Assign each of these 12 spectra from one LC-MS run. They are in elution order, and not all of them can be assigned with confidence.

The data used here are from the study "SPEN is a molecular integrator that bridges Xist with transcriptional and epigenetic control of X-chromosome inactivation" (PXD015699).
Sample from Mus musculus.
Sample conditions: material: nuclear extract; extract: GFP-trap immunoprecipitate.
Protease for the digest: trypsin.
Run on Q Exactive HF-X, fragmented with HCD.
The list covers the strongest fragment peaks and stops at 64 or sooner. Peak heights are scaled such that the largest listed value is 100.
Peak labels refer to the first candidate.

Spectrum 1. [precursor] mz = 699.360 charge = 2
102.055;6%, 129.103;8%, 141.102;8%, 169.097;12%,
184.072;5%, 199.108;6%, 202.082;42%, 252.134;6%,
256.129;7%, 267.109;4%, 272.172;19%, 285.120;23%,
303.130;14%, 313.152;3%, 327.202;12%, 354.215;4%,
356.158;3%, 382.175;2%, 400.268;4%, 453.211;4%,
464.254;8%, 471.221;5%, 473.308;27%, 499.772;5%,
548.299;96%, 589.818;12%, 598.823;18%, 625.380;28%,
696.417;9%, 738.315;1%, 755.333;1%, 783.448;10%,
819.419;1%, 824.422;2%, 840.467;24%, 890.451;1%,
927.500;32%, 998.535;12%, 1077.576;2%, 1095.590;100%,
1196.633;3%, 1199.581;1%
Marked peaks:
272.172  y2
400.268  y3
625.380  y5
696.417  y6
783.448  y7
840.467  y8
927.500  y9
464.254  y9^2
998.535  y10
499.772  y10^2
1095.590  y11
548.299  y11^2
1196.633  y12
598.823  y12^2
202.082  b2
303.130  b3
471.221  b5
1077.576  y11-H2O
589.818  y12-H2O^2
184.072  b2-H2O
285.120  b3-H2O
382.175  b4-H2O
453.211  b5-H2O
755.333  b9-H2O
141.102  internal-PA-CO
169.097  internal-PA
199.108  internal-TP
256.129  internal-PAS
313.152  internal-PASG
354.215  internal-PQK
Match: NSTPASGSAPQKPR
Estimated probability: 0.99

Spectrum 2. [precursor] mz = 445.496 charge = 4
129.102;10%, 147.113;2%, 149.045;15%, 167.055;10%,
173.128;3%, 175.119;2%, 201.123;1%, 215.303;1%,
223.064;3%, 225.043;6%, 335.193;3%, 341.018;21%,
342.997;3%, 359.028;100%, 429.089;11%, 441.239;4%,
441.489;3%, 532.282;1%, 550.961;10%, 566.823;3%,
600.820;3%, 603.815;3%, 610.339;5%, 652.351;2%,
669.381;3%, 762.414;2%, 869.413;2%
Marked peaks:
175.119  y1
669.381  y6
335.193  y6^2
550.961  y16^3
652.351  y6-NH3
441.239  prec-NH3^4
441.489  prec-NH3^4 isotope
Match: KGSGPDRDAILPGSRPR
Estimated probability: 0.60

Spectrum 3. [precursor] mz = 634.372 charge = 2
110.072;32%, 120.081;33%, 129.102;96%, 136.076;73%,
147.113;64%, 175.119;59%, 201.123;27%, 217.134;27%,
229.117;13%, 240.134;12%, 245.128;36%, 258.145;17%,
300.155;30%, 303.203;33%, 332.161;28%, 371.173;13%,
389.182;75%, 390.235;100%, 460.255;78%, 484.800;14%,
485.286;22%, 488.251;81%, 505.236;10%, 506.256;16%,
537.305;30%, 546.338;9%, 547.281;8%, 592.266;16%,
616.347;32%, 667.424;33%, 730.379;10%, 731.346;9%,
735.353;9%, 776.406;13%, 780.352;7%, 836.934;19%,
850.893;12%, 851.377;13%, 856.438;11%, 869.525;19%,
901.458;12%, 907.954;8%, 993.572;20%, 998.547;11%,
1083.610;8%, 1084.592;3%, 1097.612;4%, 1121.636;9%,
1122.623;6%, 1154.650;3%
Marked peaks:
147.113  y1
869.525  y7
484.800  y8^2
1083.610  y9
1154.650  y10
300.155  b3
993.572  b9
1121.636  b10
129.102  y1-H2O
258.145  y2-NH3
Match: LADVPREVLQK
Estimated probability: 0.90

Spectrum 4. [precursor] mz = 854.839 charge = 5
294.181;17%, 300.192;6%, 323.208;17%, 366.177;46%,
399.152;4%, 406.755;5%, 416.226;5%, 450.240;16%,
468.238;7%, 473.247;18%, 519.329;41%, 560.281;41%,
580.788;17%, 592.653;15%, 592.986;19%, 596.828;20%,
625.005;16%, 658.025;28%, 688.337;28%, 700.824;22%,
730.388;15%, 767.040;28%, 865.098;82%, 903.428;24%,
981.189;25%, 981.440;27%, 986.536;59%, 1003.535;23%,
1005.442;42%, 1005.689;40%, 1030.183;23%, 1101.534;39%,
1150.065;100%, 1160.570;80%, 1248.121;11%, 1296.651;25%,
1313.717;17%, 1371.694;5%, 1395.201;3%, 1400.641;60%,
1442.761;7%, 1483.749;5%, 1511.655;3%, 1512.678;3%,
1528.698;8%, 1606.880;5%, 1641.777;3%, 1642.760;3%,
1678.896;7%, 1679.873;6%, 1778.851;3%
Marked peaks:
416.226  y4
473.247  y5
688.337  y7
903.428  y9
1400.641  y14
700.824  y14^2
1528.698  y15
1641.777  y16
1778.851  y17
1101.534  y21^2
1150.065  y22^2
767.040  y22^3
1248.121  y24^2
1296.651  y25^2
366.177  b3
560.281  b5
1160.570  b10
580.788  b10^2
1678.896  b15
592.653  b16^3
625.005  b17^3
986.536  b18^2
658.025  b18^3
294.181  internal-VPP
323.208  internal-PPK
399.152  internal-PEGD
519.329  internal-PPKPV
592.986  b16^3 isotope
Match: VHEPPREDTVPPKPVPPVPPPTQHLQPEGDVSQQSGGSPR
Estimated probability: 0.90

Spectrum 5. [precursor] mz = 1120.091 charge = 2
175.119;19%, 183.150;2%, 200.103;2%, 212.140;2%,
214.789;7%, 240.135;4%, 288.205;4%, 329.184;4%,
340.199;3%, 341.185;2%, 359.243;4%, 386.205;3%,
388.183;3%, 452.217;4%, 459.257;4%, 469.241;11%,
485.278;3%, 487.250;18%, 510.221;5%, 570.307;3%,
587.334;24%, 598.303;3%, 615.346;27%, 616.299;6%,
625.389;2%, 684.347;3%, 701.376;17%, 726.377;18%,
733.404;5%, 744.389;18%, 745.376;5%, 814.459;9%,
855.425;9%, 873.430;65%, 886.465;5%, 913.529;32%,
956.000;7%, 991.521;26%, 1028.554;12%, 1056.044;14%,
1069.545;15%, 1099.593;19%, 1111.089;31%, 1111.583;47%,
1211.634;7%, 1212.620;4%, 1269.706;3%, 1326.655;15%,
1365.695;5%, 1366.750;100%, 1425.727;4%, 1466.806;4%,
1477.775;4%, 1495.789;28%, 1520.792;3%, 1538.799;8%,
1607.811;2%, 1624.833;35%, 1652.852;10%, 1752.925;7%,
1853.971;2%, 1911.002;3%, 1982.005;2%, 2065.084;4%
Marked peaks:
175.119  y1
288.205  y2
359.243  y3
587.334  y5
701.376  y6
814.459  y7
913.529  y8
1028.554  y9
1099.593  y10
1269.706  y12
1366.750  y13
1495.789  y14
1624.833  y15
1752.925  y16
1853.971  y17
1911.002  y18
956.000  y18^2
991.521  y19^2
1056.044  y20^2
329.184  b3
386.205  b4
487.250  b5
615.346  b6
744.389  b7
873.430  b8
1069.545  b10
1211.634  b12
1326.655  b13
1425.727  b14
1538.799  b15
1652.852  b16
2065.084  b20
570.307  y5-NH3
684.347  y6-NH3
1477.775  y14-H2O
1607.811  y15-NH3
240.135  b2-H2O
469.241  b5-H2O
726.377  b7-H2O
855.425  b8-H2O
1520.792  b15-H2O
459.257  a5
1111.089  prec-H2O^2
1111.583  prec-NH3^2
Match: KEAGTKEEPVAADVINPMALR
Estimated probability: 0.99

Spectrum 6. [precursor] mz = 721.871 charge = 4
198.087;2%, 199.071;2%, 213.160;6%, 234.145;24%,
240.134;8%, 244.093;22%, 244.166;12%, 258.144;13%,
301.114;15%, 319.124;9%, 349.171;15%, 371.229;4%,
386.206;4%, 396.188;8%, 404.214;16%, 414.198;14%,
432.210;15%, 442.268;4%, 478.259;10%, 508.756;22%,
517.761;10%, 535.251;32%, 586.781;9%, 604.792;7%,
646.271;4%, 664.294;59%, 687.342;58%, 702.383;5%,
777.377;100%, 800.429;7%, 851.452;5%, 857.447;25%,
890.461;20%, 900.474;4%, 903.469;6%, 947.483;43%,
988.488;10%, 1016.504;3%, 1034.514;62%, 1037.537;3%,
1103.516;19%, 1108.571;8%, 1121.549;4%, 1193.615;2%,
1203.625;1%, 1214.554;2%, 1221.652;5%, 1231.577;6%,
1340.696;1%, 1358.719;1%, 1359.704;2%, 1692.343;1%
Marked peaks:
244.166  y2
442.268  y4
702.383  y6
1037.537  y9
1108.571  y10
1221.652  y11
1358.719  y12
903.469  y16^2
386.206  y7-H2O^2
1340.696  y12-H2O
Match: DAFTTNSTLKPNVHHLATFSPYPTPK
Estimated probability: 0.90

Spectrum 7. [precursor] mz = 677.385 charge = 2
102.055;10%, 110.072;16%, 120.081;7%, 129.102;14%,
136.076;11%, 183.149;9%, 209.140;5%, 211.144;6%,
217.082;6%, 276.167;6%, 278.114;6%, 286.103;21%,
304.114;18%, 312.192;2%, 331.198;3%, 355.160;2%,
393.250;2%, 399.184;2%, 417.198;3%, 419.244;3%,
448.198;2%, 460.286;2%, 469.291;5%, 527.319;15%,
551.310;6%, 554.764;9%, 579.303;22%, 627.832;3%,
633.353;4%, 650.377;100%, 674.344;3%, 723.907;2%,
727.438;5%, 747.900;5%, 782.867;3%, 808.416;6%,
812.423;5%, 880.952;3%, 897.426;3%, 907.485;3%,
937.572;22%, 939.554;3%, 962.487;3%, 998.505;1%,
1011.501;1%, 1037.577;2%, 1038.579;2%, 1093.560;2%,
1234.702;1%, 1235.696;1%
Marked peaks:
331.198  y3
527.319  y5
727.438  y7
937.572  y9
469.291  y9^2
304.114  b3
417.198  b4
129.102  y1-H2O
460.286  y9-H2O^2
286.103  b3-H2O
399.184  b4-H2O
312.192  internal-PLT
102.055  immonium E
Match: SSELPLTVPVSPK
Estimated probability: 0.90

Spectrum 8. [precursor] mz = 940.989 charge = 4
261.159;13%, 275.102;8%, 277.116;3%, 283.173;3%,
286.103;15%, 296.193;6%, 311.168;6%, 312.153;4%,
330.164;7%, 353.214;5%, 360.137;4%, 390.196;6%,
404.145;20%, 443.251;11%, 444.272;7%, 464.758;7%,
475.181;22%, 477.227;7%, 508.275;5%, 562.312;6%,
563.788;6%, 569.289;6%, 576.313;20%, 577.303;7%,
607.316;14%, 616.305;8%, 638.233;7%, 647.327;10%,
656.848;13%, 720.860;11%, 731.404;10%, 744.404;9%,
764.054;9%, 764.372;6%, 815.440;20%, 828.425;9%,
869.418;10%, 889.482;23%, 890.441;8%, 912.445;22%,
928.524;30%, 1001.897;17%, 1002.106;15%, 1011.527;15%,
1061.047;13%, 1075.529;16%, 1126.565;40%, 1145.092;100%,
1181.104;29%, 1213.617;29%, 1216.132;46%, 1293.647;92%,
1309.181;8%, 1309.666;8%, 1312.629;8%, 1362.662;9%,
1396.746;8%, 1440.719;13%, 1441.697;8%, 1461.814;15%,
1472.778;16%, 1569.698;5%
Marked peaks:
912.445  y19^2
1061.047  y22^2
1145.092  y24^2
1216.132  y26^2
1309.181  y28^2
311.168  b3
576.313  b6
744.404  b8
815.440  b9
928.524  b10
464.758  b10^2
508.275  b11^2
1472.778  b16
563.788  b12-H2O^2
1213.617  b13-H2O
607.316  b13-H2O^2
656.848  b14-H2O^2
283.173  a3
312.153  internal-ISE-H2O
330.164  internal-ISE
569.289  internal-PAAISE
Match: (-17.03)-QAKPPAPAAISESVAAPAALLSADRGLNSGSEASATSSVK
Estimated probability: 0.90

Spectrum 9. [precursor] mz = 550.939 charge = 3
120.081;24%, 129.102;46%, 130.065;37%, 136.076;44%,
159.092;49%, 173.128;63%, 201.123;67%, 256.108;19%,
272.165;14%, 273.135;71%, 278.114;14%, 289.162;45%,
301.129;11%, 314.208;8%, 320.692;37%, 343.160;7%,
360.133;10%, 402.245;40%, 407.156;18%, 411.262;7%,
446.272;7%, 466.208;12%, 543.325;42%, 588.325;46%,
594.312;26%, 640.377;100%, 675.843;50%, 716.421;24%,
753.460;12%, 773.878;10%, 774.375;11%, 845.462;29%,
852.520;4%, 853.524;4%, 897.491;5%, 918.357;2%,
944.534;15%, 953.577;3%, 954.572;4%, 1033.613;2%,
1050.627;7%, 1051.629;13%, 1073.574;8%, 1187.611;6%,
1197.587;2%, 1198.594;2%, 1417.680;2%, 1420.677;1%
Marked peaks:
289.162  y3
402.245  y4
588.325  y5
716.421  y6
845.462  y7
944.534  y8
1073.574  y9
1187.611  y10
594.312  y10^2
675.843  y11^2
301.129  b2
918.357  b7-NH3
273.135  a2
278.114  internal-YN
343.160  internal-NEV
407.156  internal-YNE
136.076  immonium Y
159.092  immonium W
Match: NWYNEVEKWLGGR
Estimated probability: 0.99

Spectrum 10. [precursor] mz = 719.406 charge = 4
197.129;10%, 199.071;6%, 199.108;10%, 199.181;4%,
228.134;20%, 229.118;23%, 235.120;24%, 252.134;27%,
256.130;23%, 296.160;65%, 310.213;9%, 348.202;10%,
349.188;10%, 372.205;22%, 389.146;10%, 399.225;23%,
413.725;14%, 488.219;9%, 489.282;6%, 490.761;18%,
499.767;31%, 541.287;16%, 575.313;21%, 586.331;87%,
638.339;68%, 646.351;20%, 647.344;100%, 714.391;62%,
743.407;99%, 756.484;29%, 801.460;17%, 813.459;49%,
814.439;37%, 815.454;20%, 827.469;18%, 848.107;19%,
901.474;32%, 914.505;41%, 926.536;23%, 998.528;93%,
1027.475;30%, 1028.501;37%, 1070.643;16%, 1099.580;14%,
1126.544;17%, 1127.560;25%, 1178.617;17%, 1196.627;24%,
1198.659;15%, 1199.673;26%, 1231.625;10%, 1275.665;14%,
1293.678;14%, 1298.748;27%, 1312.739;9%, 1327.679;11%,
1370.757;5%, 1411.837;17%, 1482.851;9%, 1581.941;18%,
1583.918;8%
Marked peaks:
575.313  y5
646.351  y6
743.407  y7
372.205  y7^2
901.474  y9
998.528  y10
499.767  y10^2
1099.580  y11
1196.627  y12
1293.678  y13
647.344  y13^2
399.225  b4
1482.851  b14
1581.941  b15
413.725  y8-H2O^2
490.761  y10-H2O^2
541.287  y11-H2O^2
1178.617  y12-H2O
1275.665  y13-H2O
638.339  y13-H2O^2
197.129  internal-VP
199.108  internal-PT
228.134  internal-QV
229.118  internal-ID
235.120  internal-PH
256.130  internal-TPG
296.160  internal-PPT
310.213  internal-LPV
348.202  internal-PHL
Match: GIIDLSQVPHLPVLVPPTPGTPATAIDR
Estimated probability: 0.90

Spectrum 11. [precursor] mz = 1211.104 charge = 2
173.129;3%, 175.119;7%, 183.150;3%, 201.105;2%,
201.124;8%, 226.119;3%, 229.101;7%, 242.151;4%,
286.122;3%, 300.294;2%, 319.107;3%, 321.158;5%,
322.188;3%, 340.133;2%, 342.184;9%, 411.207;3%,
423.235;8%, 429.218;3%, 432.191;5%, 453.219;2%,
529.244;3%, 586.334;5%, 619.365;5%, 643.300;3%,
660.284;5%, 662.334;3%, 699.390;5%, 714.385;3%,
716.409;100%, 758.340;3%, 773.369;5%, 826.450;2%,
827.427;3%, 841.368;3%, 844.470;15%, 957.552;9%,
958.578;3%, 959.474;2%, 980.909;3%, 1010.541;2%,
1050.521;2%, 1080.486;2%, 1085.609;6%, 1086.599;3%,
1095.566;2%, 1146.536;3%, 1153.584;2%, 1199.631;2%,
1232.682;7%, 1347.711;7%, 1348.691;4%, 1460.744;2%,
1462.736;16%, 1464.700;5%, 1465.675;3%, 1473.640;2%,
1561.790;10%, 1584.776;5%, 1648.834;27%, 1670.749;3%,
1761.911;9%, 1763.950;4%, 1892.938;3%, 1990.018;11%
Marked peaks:
175.119  y1
322.188  y2
423.235  y3
716.409  y6
844.470  y7
957.552  y8
1085.609  y9
1232.682  y10
1347.711  y11
1462.736  y12
1561.790  y13
1648.834  y14
1761.911  y15
1990.018  y17
201.124  b2
432.191  b4
529.244  b5
660.284  b6
773.369  b7
959.474  b9
699.390  y6-NH3
826.450  y7-H2O
286.122  b3-H2O
173.129  a2
201.105  internal-PM-CO
226.119  internal-QP
229.101  internal-PM
242.151  internal-QL
319.107  internal-SCQ
342.184  internal-PML
429.218  internal-PMLS
Match: LSCQPMLSVDDFQLQPPVTFR
Estimated probability: 0.99

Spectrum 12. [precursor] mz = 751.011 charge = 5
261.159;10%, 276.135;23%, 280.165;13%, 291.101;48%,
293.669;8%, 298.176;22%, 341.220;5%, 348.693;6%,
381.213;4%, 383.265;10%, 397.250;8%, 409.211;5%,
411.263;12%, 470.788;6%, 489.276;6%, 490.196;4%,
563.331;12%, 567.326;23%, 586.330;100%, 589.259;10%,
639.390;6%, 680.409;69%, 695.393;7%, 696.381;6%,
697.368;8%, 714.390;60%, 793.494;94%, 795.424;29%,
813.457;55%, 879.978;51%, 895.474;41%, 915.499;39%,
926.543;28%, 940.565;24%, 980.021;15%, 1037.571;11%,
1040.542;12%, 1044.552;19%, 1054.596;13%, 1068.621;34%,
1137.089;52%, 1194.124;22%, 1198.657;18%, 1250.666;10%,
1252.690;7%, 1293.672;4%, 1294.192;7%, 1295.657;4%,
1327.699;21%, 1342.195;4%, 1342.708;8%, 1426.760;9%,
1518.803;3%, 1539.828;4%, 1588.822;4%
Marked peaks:
563.331  y4
1037.571  y8
1588.822  y13
879.978  y15^2
915.499  y16^2
696.381  y18^3
1137.089  y20^2
1293.672  y23^2
1342.195  y24^2
567.326  b5
680.409  b6
793.494  b7
397.250  b7^2
940.565  b8
470.788  b8^2
1068.621  b9
1252.690  b11
280.165  internal-PSL-H2O
298.176  internal-PSL
411.263  internal-PSLI
Match: IRAPEIIFQPSLIGEEQAGIAETLHFVLDRYPK
Estimated probability: 0.90